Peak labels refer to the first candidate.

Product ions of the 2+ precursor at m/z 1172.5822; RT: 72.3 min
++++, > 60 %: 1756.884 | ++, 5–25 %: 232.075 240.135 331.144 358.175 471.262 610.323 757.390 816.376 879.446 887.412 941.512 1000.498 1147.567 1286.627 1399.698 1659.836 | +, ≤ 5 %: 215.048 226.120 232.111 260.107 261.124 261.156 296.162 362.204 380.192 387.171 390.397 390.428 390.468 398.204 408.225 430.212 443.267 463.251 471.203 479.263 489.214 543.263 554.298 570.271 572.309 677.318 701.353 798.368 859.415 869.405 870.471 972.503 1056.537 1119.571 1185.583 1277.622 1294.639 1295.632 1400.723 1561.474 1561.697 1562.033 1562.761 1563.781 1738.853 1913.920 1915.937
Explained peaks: [(261.16, "y2 +NK"), (362.20, "y3 +T"), (463.25, "y4 +T"), (610.32, "y5 +F"), (757.39, "y6 +F"), (870.47, "y7 +L"), (941.51, "y8 +A"), (1056.54, "y9 +D"), (1185.58, "y10 +E"), (1286.63, "y11 +T"), (1659.84, "y14 +PYI"), (1756.88, "y15 +P"), (232.08, "b2 +AC[+57.0215]"), (331.14, "b3 +V"), (430.21, "b4 +V"), (570.27, "b6-H2O"), (232.11, "internal-C[+57.0215]V-CO"), (260.11, "internal-C[+57.0215]V"), (261.12, "internal-PY"), (296.16, "internal-TPP"), (358.18, "internal-PPY"), (471.26, "internal-PPYI"), (479.26, "internal-ALFF"), (572.31, "internal-PPYIT"), (701.35, "internal-PPYITE")]
Proposed sequence: AC[+57.0215]VVGTPPYITEDALFFTTNK 99%
Mass error: +1.8 ppm | Backbone bonds with an ion: 15 of 20 | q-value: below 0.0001

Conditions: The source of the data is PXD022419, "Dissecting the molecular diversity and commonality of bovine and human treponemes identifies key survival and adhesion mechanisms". Experimental condition: organism: Treponema phagedenis; material: cell pellet. The proteins had been digested by trypsin. What were the spectra measured on? Q Exactive.